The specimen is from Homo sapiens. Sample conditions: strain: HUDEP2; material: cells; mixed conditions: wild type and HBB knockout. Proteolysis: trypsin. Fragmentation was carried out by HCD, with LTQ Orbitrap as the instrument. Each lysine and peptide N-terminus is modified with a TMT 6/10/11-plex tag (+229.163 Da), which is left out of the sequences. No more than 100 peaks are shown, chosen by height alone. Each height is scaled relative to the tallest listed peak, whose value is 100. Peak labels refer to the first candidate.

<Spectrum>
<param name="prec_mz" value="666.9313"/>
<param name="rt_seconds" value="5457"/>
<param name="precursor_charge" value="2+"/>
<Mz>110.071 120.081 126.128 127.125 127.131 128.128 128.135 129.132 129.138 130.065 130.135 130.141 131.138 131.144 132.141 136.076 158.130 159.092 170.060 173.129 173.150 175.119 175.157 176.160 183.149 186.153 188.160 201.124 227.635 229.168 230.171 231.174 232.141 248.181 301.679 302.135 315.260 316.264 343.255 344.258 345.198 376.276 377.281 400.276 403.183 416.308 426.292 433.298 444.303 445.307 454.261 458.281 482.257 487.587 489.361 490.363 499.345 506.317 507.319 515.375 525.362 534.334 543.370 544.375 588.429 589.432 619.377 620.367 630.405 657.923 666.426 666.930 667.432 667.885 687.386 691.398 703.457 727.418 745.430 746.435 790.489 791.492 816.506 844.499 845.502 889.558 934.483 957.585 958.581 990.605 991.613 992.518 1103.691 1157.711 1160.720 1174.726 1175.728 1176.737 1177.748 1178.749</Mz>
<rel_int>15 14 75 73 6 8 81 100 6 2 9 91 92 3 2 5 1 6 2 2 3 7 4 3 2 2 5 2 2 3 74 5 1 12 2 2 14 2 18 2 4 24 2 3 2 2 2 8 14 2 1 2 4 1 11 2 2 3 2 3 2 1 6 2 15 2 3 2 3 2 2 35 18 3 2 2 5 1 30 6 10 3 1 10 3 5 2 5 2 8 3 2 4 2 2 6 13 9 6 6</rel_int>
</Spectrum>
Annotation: 126.128 (reporter) | 127.125 (reporter) | 127.131 (reporter) | 128.128 (reporter) | 128.135 (reporter) | 129.132 (reporter) | 129.138 (reporter) | 130.135 (reporter) | 130.141 (reporter) | 131.138 (reporter) | 131.144 (reporter) | 132.141 (reporter 13C) | 173.129 (internal TV-CO) | 201.124 (internal TV) | 230.171 (intact tag) | 231.174 (intact tag 13C) | 302.135 (internal VSN(deam)) | 315.260 (a1) | 316.264 (a1 13C) | 343.255 (b1) | 344.258 (b1 13C) | 376.276 (y1) | 377.281 (y1 13C) | 403.183 (internal TVSN(deam)) | 416.308 (a2) | 426.292 (b2-H2O) | 444.303 (b2) | 445.307 (b2 13C) | 489.361 (y2) | 490.363 (y2 13C) | 515.375 (a3) | 525.362 (b3-H2O) | 543.370 (b3) | 544.375 (b3 13C) | 588.429 (y3) | 589.432 (y3 13C) | 630.405 (b4) | 657.923 (precursor-H2O(2+)) | 666.930 (precursor(2+)) | 667.432 (precursor(2+) 13C) | 703.457 (y4) | 727.418 (b5-H2O) | 745.430 (b5) | 746.435 (b5 13C) | 790.489 (y5) | 791.492 (y5 13C) | 816.506 (a6) | 844.499 (b6) | 845.502 (b6 13C) | 889.558 (y6) | 957.585 (b7) | 958.581 (b7 13C) | 990.605 (y7) | 991.613 (y7 13C)
ID: LTVSN(deam)VLK
Estimated probability: 99%
Close rivals: n/a
PTMs: deamidation on N5
Molecular formula: C55[13C]8H111N11[15N]2O17
Error: +3.8 ppm
Share of listed intensity explained: 83%
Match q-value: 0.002
Protein match: Transferrin receptor protein 1 (TFRC, P02786)
Position in protein: 375-382
Neutral mass: 1331.848 Da